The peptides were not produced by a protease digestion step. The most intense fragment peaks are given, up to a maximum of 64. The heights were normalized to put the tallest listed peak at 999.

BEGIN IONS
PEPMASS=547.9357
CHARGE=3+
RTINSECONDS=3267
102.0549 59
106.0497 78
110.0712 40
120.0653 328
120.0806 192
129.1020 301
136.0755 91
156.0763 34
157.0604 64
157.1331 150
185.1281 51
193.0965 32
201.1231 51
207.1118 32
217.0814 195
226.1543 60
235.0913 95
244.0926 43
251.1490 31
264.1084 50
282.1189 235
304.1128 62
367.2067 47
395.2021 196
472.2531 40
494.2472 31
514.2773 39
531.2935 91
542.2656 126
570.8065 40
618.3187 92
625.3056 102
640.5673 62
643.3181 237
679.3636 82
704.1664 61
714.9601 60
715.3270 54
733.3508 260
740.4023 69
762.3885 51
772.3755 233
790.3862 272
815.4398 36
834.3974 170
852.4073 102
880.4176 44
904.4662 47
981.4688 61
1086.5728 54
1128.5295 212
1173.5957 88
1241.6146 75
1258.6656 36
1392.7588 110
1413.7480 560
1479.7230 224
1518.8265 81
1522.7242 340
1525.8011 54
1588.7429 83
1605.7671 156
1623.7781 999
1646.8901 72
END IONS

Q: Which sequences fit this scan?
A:
#1 GSHIFTFPKASFSDT 99%

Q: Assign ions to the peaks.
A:
  1522.7242 b14
  120.0653 y1
  790.3862 b7
  643.3181 b6
  282.1189 b3
  772.3755 b7-H2O
  1479.7230 y13-H2O
  395.2021 b4
  217.0814 y2-H2O
  120.0806 immonium F
  834.3974 y8-H2O
  542.2656 b5
  852.4073 y8
  625.3056 b6-H2O
  235.0913 y2
  618.3187 internal PKASFS
  531.2935 internal PKASF
  1173.5957 b11
  304.1128 y3-H2O
  981.4688 y9-H2O
  226.1543 internal PK
  102.0549 y1-H2O
  1086.5728 b10
  762.3885 a7
  264.1084 b3-H2O
  367.2067 a4
  110.0712 immonium H
  514.2773 a5
  251.1490 internal HI

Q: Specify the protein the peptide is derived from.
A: E3 ubiquitin-protein ligase TRIM38 (TRIM38, Q58DK8), residues 426 to 440.

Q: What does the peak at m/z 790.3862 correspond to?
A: The annotation at m/z 790.3862 is b7, which stands for the first 7 residues (GSHIFTF), charge 1+.

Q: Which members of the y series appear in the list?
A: y1, y2 and y8.